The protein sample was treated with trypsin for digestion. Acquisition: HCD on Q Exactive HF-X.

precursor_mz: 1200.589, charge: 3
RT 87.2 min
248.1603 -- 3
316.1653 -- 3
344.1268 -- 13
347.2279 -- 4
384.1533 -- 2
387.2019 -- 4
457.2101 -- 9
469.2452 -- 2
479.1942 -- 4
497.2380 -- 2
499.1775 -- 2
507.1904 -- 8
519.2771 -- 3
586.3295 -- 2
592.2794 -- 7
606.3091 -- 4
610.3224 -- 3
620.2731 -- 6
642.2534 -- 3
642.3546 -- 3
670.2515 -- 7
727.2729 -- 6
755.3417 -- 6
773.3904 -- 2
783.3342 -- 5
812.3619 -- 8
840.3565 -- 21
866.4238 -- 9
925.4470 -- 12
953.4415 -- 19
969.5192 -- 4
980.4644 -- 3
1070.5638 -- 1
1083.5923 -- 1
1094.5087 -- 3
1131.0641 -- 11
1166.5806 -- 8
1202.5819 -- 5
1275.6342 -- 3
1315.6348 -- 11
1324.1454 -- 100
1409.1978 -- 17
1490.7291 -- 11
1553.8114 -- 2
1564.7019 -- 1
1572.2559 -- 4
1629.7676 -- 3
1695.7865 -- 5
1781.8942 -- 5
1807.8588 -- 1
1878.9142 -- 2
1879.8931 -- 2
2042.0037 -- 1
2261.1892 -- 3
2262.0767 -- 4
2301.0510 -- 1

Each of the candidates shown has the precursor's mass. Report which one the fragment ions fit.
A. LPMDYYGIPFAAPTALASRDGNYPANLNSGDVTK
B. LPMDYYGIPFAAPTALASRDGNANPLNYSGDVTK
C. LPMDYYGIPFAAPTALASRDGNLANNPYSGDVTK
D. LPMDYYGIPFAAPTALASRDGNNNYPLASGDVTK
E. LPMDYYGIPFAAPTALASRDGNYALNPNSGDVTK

C, sequence LPMDYYGIPFAAPTALASRDGNLANNPYSGDVTK.

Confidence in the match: 99%
Assigned peaks: 248.16 = y2, 347.23 = y3, 519.28 = y5, 606.31 = y6, 866.42 = y8, 980.46 = y9, 1094.51 = y10, 1564.70 = y15, 1807.86 = y17, 1878.91 = y18, 1131.06 = y22²⁺, 1166.58 = y23²⁺, 1275.63 = y25²⁺, 1324.15 = y26²⁺, 1409.20 = y28²⁺, 1490.73 = y29²⁺, 1572.26 = y30²⁺, 1629.77 = y31²⁺, 457.21 = b4, 620.27 = b5, 783.33 = b6, 840.36 = b7, 953.44 = b8, 1879.89 = b18, 1315.63 = y26-NH3²⁺, 592.28 = a5, 755.34 = a6, 812.36 = a7, 925.45 = a8, 316.17 = int(PFA), 344.13 = int(PMD), 384.15 = int(YYG), 387.20 = int(PFAA), 497.24 = int(YYGI), 499.18 = int(DYYG), 507.19 = int(PMDY), 670.25 = int(PMDYY), 727.27 = int(PMDYYG)